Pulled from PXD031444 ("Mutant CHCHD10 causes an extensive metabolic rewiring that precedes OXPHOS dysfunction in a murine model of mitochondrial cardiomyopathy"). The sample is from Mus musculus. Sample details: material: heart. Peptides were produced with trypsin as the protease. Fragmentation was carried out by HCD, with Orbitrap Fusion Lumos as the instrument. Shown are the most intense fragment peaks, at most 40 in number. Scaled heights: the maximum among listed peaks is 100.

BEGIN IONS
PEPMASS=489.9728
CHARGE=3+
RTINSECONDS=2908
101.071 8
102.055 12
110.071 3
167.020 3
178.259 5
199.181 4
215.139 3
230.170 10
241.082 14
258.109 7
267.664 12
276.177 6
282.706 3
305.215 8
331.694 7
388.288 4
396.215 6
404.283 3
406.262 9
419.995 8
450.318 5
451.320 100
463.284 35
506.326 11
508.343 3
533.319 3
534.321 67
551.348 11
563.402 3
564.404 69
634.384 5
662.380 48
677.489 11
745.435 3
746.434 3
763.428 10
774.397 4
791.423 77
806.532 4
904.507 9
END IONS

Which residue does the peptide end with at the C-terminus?
Lysine, i.e. K.

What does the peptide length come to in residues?
8 residues long.

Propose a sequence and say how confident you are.
1. [TMTpro]-TGAQELLK[TMTpro] | high, 99%

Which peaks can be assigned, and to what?
y1 = 451.32, y2 = 564.40, y2(2+) = 282.71, y3 = 677.49, y4 = 806.53, b1 = 406.26, b2 = 463.28, b3 = 534.32, b4 = 662.38, b5 = 791.42, b6 = 904.51, b5-NH3 = 774.40, a3 = 506.33, a4 = 634.38, a5 = 763.43, QE internal = 258.11, Q immonium = 101.07, E immonium = 102.06, tag ion = 305.22

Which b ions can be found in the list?
b1, b2, b3, b4, b5 and b6.

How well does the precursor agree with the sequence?
Against the calculated m/z of 489.9724, the error is +0.8 ppm.

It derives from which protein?
Gelsolin (Gsn, P13020), residues 614 to 621.